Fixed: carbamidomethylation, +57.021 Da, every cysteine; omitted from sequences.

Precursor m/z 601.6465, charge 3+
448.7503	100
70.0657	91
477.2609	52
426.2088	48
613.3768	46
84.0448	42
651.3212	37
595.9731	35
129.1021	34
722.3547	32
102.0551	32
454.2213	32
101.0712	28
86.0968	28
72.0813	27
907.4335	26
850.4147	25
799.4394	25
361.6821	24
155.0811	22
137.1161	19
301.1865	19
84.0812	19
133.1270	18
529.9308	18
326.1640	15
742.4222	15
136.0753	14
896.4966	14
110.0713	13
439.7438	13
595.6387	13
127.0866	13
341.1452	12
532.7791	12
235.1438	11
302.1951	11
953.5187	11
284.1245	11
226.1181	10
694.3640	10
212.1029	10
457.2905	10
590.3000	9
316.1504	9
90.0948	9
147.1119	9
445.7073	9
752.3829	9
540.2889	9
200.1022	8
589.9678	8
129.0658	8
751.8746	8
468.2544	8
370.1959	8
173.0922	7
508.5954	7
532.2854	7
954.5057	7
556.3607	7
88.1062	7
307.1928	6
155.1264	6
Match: [Gln->pyro-Glu]-QGTRPQAQGPGEGVRPGK 0.99
Elemental formula: C75H123N27O25; Monoisotopic mass: 1801.9183 Da; Error: -0.4 ppm; Share of listed intensity explained: 82%; Bond coverage: 12 of 17; Protein match: Unconventional myosin-XVIIIb (MYO18B, Q8IUG5); Position in protein: 264-281; Observed mass: 1801.918 Da; Residues the ladder does not order: Q1-R4, P5-Q6, P16-G17
Matched peaks: imm(P) 70.07, imm(V) 72.08, a1 84.04, imm(K-NH3) 84.08, imm(Q) 101.07, imm(E) 102.06, internal GP-CO 127.09, y1-H2O 129.10, y1 147.11, internal GP 155.08, internal QA 200.10, internal GPG 212.10, internal PQ 226.12, internal PGE 284.12, y3 301.19, y6++ 307.19, b6++ 326.16, internal GPGE 341.15, b7++ 361.68, b4 426.21, y9-H2O++ 439.74, b9-NH3++ 445.71, y9++ 448.75, b9++ 454.22, y4 457.29, y10-H2O++ 468.25, y10++ 477.26, y11-H2O++ 532.29, y11-NH3++ 532.78, y5 556.36, p-H2O+++ 595.64, p-NH3+++ 595.97, y6 613.38, b6 651.32, a7 694.36, b7 722.35, y7 742.42, b15++ 751.87, b15++ iso1 752.38, y8 799.44, b8 850.41, y9 896.50, b9 907.43, y10 953.52

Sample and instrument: The sample was obtained from Homo sapiens. Recorded for this sample: strain: U2OS; material: cells; extract: cytosolic fraction; method: SILAC labelling, Q Exactive. enzyme=trypsin. The technique used to fragment the peptides was HCD.